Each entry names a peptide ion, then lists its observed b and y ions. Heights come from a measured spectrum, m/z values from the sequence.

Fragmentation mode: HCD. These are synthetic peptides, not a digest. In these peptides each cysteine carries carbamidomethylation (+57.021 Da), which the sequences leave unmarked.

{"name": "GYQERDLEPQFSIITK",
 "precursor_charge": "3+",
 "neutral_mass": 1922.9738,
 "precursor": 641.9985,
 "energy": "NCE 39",
 "MZ": [147.113,221.092,248.160,349.151,361.245,467.274,474.329,478.193,561.361,634.294,682.318,708.429,749.321,788.422,836.488,852.452,862.405,933.540,991.448,1216.559],
 "intensity": [490,190,969,80,420,250,160,30,310,170,40,599,839,50,180,60,440,320,999,50],
 "label": ["y_1","b_2","y_2","b_3","y_3","y_8++","y_4","b_4","y_5","b_5","b_11++","y_6","b_6","y_13++","y_7","y_14++","b_7","y_8","b_8","b_10"]}

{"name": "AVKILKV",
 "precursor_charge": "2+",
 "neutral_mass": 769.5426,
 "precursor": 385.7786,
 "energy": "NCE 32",
 "MZ": [118.086,171.113,246.181,299.208,300.726,327.239,359.265,412.292,472.349,525.376,600.444,653.471],
 "intensity": [450,440,999,220,330,50,619,649,519,280,629,100],
 "label": ["y_1","b_2","y_2","b_3","y_5++","b_6++","y_3","b_4","y_4","b_5","y_5","b_6"]}

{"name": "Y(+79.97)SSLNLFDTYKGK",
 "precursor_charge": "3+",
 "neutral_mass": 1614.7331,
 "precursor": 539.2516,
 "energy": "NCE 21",
 "MZ": [147.113,204.134,298.674,331.069,356.187,418.101,429.721,486.263,543.285,596.340,599.827,643.343,686.859,711.367,758.312,858.436],
 "intensity": [20,10,10,190,40,60,60,60,280,10,220,999,310,50,30,40],
 "label": ["y_1","y_2","y_5++","b_2","y_6++","b_3","y_7++","y_8++","y_9++","y_5","y_10++","y_11++","y_12++","y_6","b_6","y_7"]}

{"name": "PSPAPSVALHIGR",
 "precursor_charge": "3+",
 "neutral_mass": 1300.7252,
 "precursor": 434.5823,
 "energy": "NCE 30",
 "MZ": [175.119,185.092,232.140,241.645,298.187,333.706,345.224,353.182,383.240,426.756,475.283,482.283,510.801,537.267,559.327,595.367,602.844,636.335,666.405,707.372,765.473,852.505,949.558,1020.595],
 "intensity": [30,370,80,80,20,20,130,50,70,90,999,260,160,20,70,170,40,20,310,20,130,160,340,70],
 "label": ["y_1","b_2","y_2","y_4++","y_5++","y_6++","y_3","b_4","y_7++","y_8++","y_9++","y_4","y_10++","b_6","y_11++","y_5","y_12++","b_7","y_6","b_8","y_7","y_8","y_9","y_10"]}

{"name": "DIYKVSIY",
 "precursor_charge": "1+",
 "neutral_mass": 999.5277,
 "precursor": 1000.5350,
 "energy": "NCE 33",
 "MZ": [182.081,229.118,295.165,382.197,392.182,520.277,609.361,619.345,706.377,772.424,819.461],
 "intensity": [20,559,30,20,460,200,170,999,330,50,60],
 "label": ["y_1","b_2","y_2","y_3","b_3","b_4","y_5","b_5","b_6","y_6","b_7"]}

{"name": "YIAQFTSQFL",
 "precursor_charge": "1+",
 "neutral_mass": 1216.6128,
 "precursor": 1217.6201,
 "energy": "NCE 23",
 "MZ": [476.250,595.309,623.319,724.366,742.377,811.398,870.436,939.457,941.473,1086.526],
 "intensity": [120,180,320,270,230,140,240,739,200,999],
 "label": ["b_4","y_5","b_5","b_6","y_6","b_7","y_7","b_8","y_8","b_9"]}